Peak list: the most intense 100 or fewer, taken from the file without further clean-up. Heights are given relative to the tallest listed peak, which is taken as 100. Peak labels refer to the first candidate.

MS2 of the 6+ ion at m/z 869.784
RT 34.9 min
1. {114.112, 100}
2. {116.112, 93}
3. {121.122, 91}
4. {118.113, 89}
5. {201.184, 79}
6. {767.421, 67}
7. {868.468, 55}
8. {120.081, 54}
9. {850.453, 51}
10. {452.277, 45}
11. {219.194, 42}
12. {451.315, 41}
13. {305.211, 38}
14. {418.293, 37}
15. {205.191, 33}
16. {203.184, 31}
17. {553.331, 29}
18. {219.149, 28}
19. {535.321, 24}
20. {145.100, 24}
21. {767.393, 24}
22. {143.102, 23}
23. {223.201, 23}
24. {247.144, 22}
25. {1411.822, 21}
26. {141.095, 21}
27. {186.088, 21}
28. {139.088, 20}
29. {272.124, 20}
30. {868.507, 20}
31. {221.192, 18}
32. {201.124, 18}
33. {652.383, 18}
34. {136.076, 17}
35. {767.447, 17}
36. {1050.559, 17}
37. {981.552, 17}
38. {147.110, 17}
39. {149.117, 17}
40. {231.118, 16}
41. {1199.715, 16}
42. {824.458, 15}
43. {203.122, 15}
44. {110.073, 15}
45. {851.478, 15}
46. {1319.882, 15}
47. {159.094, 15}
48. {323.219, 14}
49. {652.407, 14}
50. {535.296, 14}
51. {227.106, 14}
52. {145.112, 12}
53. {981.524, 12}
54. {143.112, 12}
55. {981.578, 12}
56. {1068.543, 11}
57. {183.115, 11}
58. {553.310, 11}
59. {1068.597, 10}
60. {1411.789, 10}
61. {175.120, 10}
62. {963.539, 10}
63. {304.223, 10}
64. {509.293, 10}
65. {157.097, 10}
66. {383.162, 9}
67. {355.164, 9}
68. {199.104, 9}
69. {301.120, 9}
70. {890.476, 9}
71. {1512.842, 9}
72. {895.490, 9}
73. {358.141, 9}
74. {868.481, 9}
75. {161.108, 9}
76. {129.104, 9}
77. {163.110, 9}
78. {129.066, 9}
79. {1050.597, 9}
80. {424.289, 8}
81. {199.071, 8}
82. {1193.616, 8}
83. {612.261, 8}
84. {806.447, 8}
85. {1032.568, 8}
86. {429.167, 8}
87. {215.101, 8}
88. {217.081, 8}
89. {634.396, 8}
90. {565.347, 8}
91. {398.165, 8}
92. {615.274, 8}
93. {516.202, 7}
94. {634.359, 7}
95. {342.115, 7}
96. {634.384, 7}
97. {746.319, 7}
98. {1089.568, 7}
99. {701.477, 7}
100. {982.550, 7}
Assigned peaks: 451.32 y1; 1199.72 y5; 1411.79 y7; 1512.84 y8; 806.45 y9++; 452.28 b1; 553.33 b2; 652.41 b3; 767.42 b4; 981.55 b6; 1068.60 b7; 535.32 b2-H2O; 634.38 b3-H2O; 850.45 b5-H2O; 963.54 b6-H2O; 1050.56 b7-H2O; 424.29 a1; 272.12 int. GDV; 398.17 int. PEGN; 305.21 cleaved tag; 114.11 reporter; 116.11 reporter; 118.11 reporter; 121.12 reporter; 982.55 b6 isotope
Suggested sequence: [iTRAQ8plex]-FTVDTISAGQGDVMVFVEDPEGNK[iTRAQ8plex]EEAQVTPDSDK[iTRAQ8plex]NK[iTRAQ8plex]
Posterior probability: 0.90
Next best: n/a
Elemental formula: C198[13C]28H362N56[15N]4O77S
Calculated monoisotopic mass: 5212.6797 Da
Bond coverage: 11 of 36
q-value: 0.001
From protein: Calponin-homology (CH) domain-containing protein (FLNB, A0ABI7YC43)
Species: Felis catus
Order taken from the database: T5-I6, A8-Q28, P31-D32, S33-N36

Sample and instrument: Sample source (organism): Felis catus. Recorded for this sample: time: 7 days post-infection. Protease: trypsin. Run on TripleTOF 5600.